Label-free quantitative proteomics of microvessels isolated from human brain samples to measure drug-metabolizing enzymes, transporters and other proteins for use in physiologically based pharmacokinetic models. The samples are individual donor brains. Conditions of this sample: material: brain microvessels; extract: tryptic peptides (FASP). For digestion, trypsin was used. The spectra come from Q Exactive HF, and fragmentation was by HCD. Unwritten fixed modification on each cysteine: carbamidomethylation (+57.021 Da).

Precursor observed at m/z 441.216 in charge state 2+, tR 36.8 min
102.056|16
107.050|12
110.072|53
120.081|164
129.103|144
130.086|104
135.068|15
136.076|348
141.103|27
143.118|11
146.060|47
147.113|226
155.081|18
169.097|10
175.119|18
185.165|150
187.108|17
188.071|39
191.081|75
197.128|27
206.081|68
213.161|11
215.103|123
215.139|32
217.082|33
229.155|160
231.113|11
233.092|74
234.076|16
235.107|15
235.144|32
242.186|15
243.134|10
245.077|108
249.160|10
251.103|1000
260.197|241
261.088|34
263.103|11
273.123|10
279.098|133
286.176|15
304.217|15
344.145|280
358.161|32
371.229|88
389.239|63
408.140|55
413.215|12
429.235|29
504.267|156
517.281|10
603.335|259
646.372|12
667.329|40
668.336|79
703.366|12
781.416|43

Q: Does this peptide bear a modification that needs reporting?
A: No, there is none to report.

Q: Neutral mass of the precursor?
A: 880.417 Da, the result of (m/z minus 1.00728) times 2.

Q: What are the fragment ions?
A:
ion	m/z
y1 +K	147.11
y2 +I	260.20
y3 +E	389.24
y4 +D	504.27
y5 +V	603.34
b2 +DY	279.10
y1-H2O	129.10
y1-NH3	130.09
y2-H2O	242.19
y3-H2O	371.23
b2-H2O	261.09
a2	251.10
internal VD-CO	187.11
internal VD	215.10
internal EI-CO	215.14
internal DE-CO	217.08
internal EI	243.13
internal DE	245.08
internal VDE	344.15
internal DEI	358.16
imm(E)	102.06
imm(Y)	136.08

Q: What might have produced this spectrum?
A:
- DYVDEIK - 0.99

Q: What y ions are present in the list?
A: y1, y2, y3, y4 and y5.